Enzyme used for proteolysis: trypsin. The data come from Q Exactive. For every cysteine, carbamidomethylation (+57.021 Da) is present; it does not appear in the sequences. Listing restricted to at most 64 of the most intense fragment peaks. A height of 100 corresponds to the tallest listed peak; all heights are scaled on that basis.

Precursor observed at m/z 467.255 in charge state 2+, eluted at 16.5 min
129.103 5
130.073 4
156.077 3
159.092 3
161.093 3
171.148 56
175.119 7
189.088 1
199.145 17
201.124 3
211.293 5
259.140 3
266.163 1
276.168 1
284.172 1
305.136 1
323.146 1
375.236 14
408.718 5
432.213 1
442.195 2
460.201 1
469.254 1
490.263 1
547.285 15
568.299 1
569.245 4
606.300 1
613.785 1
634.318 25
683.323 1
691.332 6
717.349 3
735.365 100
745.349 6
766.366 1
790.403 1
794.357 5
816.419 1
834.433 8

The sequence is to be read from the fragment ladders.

The uncharged mass of the precursor at m/z 467.255 (2+) is 932.495 Da.

The y series is read from the C-terminus and starts from water plus a proton (19.018):
y1 175.119: +156.101 = R
y2 276.168: +101.049 = T
y3 375.236: +99.068 = V
y4 490.263: +115.027 = D
y5 547.285: +57.022 = G
y6 634.318: +87.033 = S
y7 735.365: +101.047 = T
y8 834.433: +99.068 = V
Last y -> MH+ (whole peptide): 99.07 = V

Matched to VVTSGDVTR, 932.493 Da calc.

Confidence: 99%
Identified fragments: TS-CO internal 161.093, a2+ 171.148, y1+ 175.119, TS internal 189.088, b2+ 199.145, VT internal 201.124, y2-NH3+ 259.140, y2+ 276.168, y3+ 375.236, y8-H2O++ 408.718, y4+ 490.263, y5+ 547.285, y6+ 634.318, y7-H2O+ 717.349, y7+ 735.365, y8-H2O+ 816.419, y8+ 834.433